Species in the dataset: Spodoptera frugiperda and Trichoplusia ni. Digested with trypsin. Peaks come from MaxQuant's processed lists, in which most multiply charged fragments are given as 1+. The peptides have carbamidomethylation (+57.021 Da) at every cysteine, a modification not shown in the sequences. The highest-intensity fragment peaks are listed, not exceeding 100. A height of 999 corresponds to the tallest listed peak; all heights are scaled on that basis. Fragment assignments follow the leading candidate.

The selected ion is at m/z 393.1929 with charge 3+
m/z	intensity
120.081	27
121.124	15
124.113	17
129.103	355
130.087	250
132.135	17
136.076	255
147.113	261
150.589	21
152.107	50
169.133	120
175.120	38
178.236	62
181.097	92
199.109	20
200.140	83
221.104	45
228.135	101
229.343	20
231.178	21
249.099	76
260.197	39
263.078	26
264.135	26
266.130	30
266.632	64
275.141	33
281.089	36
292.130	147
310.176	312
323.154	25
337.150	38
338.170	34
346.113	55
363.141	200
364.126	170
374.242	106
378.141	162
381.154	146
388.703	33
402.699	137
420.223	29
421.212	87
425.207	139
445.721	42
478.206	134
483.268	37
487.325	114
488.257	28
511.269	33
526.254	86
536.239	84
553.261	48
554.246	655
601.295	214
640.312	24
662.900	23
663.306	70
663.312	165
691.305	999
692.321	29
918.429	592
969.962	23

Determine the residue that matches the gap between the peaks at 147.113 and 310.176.
The interval measures 163.063 and matches tyrosine (Y), residue mass 163.063.

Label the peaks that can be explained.
147.113 -> y1 | 310.176 -> y2 | 601.295 -> y4 | 266.130 -> b2 | 381.154 -> b3 | 478.206 -> b4 | 129.103 -> y1-18 | 130.087 -> y1-17 | 420.223 -> y3-18 | 421.212 -> y3-17 | 249.099 -> b2-17 | 363.141 -> b3-18 | 364.126 -> b3-17 | 136.076 -> Imm-Y

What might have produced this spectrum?
QHDPVYQYK
Certainty: confident, 99%

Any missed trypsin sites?
No site was missed.

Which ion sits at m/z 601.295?
At m/z 601.295: y4, corresponding to the last 4 residues (YQYK), charge 1+.

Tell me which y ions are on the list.
y1, y2 and y4.